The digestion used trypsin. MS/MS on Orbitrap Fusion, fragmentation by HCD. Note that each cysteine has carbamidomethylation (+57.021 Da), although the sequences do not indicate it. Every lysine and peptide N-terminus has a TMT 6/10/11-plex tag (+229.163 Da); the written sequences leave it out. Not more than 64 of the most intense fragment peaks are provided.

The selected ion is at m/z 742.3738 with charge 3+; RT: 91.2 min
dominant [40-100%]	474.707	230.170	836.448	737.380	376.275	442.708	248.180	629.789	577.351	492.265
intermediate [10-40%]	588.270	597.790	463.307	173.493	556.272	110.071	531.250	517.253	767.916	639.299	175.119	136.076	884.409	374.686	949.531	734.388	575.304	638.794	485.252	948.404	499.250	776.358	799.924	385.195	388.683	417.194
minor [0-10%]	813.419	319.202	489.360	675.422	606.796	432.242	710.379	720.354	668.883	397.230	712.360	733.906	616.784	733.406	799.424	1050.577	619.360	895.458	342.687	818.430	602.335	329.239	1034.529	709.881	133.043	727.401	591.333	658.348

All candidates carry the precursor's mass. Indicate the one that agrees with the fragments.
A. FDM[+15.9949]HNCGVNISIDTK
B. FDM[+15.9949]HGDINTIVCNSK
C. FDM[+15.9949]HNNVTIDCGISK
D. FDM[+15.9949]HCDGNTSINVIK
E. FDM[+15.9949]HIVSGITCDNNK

Answer: B
Matched b and y ion counts: 5 for A, 17 for B, 7 for C, 6 for D and 5 for E.

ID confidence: 0.99
Fragment annotation: 110.071 = immonium H, 133.043 = immonium C(cam), 230.170 = intact tag, 376.275 = y1, 388.683 = b4^2, 417.194 = b5^2, 463.307 = y2, 474.707 = b6^2, 492.265 = b2, 531.250 = b7^2, 575.304 = b3-64, 577.351 = y3, 588.270 = b8^2, 629.789 = b9-18^2, 638.794 = b9^2, 639.299 = b3, 712.360 = b4-64, 720.354 = y4-17, 737.380 = y4, 776.358 = b4, 836.448 = y5, 884.409 = b6-64, 948.404 = b6, 949.531 = y6, 1050.577 = y7